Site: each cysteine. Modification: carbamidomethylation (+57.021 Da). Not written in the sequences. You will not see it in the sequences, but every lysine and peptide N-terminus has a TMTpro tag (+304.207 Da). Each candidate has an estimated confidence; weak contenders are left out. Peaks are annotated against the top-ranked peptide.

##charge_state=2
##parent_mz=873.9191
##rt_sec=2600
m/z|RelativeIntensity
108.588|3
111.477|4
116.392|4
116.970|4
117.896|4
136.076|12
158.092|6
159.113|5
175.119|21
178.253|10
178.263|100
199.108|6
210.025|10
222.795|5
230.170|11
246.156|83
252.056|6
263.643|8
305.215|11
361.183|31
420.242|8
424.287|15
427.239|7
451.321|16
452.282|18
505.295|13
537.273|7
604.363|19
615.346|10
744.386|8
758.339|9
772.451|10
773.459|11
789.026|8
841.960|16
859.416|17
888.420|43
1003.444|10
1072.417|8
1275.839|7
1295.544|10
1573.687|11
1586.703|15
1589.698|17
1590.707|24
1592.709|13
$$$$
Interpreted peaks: 136.076 (imm. Y), 158.092 (y1-NH3), 175.119 (y1), 246.156 (y2), 305.215 (intact tag), 361.183 (y3), 424.287 (a1), 452.282 (b1), 615.346 (b2), 744.386 (b3), 859.416 (b4), 888.420 (y8), 1003.444 (y9), 1295.544 (y11)
Hits:
1. FYEDNGQLDDAR (99%)
PTMs: only the fixed ones
Molecular formula: C69[13C]7H112N18[15N]2O27
Precursor mass error: +3.2 ppm
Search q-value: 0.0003
Protein: Pre-mRNA-splicing factor SYF1 (Xab2, Q9DCD2)
Protein's organism: Mus musculus
Residues whose order the peaks leave open: N5-D9

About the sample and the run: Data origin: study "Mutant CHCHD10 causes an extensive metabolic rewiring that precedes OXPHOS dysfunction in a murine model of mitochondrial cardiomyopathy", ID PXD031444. Species sampled: Mus musculus. The sample: material: heart. For digestion, trypsin was used. The fragmentation method was HCD, and the measurements were made on Orbitrap Fusion Lumos.